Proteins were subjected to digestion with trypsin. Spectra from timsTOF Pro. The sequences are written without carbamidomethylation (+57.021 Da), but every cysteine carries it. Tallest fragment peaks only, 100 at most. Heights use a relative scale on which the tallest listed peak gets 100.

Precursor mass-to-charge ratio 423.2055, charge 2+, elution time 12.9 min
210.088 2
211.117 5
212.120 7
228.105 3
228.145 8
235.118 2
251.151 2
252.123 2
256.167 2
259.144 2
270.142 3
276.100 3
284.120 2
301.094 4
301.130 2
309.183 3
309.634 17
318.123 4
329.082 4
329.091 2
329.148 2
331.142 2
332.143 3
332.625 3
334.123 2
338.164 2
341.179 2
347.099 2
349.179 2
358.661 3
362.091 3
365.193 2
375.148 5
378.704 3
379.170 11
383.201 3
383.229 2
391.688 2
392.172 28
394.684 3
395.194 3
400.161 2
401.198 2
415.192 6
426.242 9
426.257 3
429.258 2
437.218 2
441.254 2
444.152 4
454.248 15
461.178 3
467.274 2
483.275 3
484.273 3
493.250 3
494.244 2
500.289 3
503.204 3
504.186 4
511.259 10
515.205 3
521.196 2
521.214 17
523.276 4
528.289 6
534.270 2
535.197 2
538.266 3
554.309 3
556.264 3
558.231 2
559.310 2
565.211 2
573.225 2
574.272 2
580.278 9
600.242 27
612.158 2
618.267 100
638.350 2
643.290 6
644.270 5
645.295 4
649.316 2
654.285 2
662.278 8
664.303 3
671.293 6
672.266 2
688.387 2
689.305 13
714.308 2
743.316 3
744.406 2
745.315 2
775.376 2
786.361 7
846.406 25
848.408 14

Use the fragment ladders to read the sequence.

The precursor ion at m/z 423.2055 carries charge 2+, so its neutral mass is 844.396 Da.

y series, read from the C-terminus, beginning at water plus a proton (19.018):
y? 392.172: +373.154 = an unread stretch
y? 521.214: +129.042 = E
y? 618.267: +97.053 = P
From the final y ion to the full peptide (MH+): 227.14 = a gap that fits A + R, or L/I + N, or Q + V (order open)

b fragments, read from the N-terminus, starting with one proton (1.007):
b2 228.145: +227.138 = a gap that fits A + R, or L/I + N, or Q + V (order open)
b4 454.248: +226.103 = a gap that fits E + P (order open)
b5 511.259: +57.011 = G
b6 671.293: +160.034 = C(+57.02)
Going from the last b ion to the whole peptide (MH+ minus water): 156.10 = R

These singly charged ions give only part of the sequence: <227.138>PEGCR.

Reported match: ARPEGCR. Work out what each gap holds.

227.138 = AR (calculated 227.138)
The peptide's calculated mass is 844.397 Da.

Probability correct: 95%
What each peak is: 618.267 [y5], 392.172 [y3], 521.214 [y4], 309.634 [y5²⁺], 454.248 [b4], 379.170 [y6-NH3²⁺], 511.259 [b5], 228.145 [b2], 671.293 [b6], 211.117 [b2-NH3], 375.148 [y3-NH3], 318.123 [y2-NH3], 444.152 [internal PEGC], 504.186 [y4-NH3], 503.204 [y4-H2O], 493.250 [b5-H2O], 383.201 [internal RPE], 437.218 [b4-NH3], 365.193 [internal RPE-H2O]